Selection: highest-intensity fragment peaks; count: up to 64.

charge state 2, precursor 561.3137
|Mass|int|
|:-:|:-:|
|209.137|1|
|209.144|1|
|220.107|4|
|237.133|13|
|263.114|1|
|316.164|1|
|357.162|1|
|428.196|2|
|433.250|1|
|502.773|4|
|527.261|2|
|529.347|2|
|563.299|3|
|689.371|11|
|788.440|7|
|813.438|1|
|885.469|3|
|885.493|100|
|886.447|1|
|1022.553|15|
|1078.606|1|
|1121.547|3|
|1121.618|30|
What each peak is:
y5: 529.347
y6: 689.371
y7: 788.440
y8: 885.493
y9: 1022.553
b2: 237.133
b4: 433.250
a2: 209.137
p: 1121.618
int(PVC(+57.02)A): 428.196
int(PVC(+57.02)AV): 527.261
Likeliest peptide: VHPVC(+57.02)AVALR, 0.99
Mods: carbamidomethylation on C5
Precursor error: -4.2 ppm
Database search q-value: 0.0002
Taxon: Akkermansia muciniphila
Neutral mass: 1120.613 Da

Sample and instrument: Species: Akkermansia muciniphila ATCC BAA-835. The sample: strain: ATCC BAA-835; treatment: monoculture; medium: BHI base medium; material: cell pellet; time: 24 h. Digestion was done with trypsin. What were the spectra measured on? timsTOF Pro.